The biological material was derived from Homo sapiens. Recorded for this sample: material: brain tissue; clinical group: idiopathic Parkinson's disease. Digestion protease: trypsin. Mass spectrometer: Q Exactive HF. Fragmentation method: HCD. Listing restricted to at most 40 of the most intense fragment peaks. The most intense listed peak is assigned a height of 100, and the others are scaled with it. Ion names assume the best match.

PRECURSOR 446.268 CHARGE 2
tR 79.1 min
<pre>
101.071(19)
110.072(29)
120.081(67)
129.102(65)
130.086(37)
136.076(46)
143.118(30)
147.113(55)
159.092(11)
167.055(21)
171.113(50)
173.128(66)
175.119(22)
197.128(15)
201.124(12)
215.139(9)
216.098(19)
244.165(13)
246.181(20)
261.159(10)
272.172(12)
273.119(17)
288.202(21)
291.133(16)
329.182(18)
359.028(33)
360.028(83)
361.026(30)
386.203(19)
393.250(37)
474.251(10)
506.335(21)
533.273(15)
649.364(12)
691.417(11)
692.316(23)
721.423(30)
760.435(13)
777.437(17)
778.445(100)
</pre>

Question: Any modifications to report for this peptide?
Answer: No, nothing to report.

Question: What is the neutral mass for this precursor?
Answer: Take the m/z, subtract 1.00728, multiply what remains by 2, and you get 890.521 Da.

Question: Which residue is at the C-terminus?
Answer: The residue is lysine (K).

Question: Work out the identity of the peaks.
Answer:
- y1 +K, 147.113
- y2 +V, 246.181
- y3 +F, 393.250
- y4 +I, 506.335
- y6 +SQ, 721.423
- y7 +G, 778.445
- b2 +LG, 171.113
- b4 +SQ, 386.203
- y1-H2O, 129.102
- y1-NH3, 130.086
- y7-H2O, 760.435
- a2, 143.118
- internal SQ, 216.098
- internal IF, 261.159
- internal GSQ, 273.119
- internal SQI, 329.182
- immonium Q, 101.071
- immonium F, 120.081

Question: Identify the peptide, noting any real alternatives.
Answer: LGSQIFVK
Confidence in the match: 0.99

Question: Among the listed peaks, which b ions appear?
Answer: b2 and b4.

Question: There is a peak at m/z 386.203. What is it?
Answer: What appears at m/z 386.203 is b4, namely the first 4 residues (LGSQ), charge 1+.

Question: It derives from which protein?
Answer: Tight junction protein 2 (TJP2, Q9UDY2), residues 323 to 330.